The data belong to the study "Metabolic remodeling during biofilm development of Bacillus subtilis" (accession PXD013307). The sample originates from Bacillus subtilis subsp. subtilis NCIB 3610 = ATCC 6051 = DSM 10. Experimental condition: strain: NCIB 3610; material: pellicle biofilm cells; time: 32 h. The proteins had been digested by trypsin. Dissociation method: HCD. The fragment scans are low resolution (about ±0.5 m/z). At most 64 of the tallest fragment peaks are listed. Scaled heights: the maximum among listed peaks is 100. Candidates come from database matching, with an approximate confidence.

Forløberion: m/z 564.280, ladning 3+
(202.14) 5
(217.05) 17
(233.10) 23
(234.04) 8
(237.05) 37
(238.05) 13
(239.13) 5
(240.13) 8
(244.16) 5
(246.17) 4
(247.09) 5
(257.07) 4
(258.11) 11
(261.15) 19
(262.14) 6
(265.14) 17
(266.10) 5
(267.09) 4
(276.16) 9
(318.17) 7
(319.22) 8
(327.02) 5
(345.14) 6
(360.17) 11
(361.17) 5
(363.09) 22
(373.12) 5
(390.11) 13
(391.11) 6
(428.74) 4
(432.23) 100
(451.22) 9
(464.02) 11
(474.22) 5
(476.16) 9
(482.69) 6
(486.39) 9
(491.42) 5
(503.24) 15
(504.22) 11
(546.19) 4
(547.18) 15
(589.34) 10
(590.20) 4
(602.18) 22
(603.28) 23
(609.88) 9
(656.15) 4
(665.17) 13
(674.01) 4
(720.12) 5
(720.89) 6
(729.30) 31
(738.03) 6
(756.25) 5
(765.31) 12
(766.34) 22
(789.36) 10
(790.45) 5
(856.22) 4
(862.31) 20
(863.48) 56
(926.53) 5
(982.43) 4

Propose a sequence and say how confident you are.
SEQQYEHSILISEK (99%)

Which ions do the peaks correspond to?
- y2 +EK, 276.16
- y3 +S, 363.09
- y4 +I, 476.16
- y5 +L, 589.34
- y7 +SI, 789.36
- y8 +H, 926.53
- y8^2, 464.02
- y10^2 +YE, 609.88
- y11^2 +Q, 674.01
- y12^2 +Q, 738.03
- b2 +SE, 217.05
- b4^2 +QQ, 237.05
- b6 +YE, 765.31
- y2-H2O, 258.11
- b3-H2O, 327.02
- b8-H2O^2 or y12-H2O^3, 486.39
- y12-NH3^2 or y12-H2O^2, 729.30
- y5+i, 590.20
- y7+i, 790.45

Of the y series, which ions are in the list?
y2, y3, y4, y5, y7, y8, y10, y11 and y12.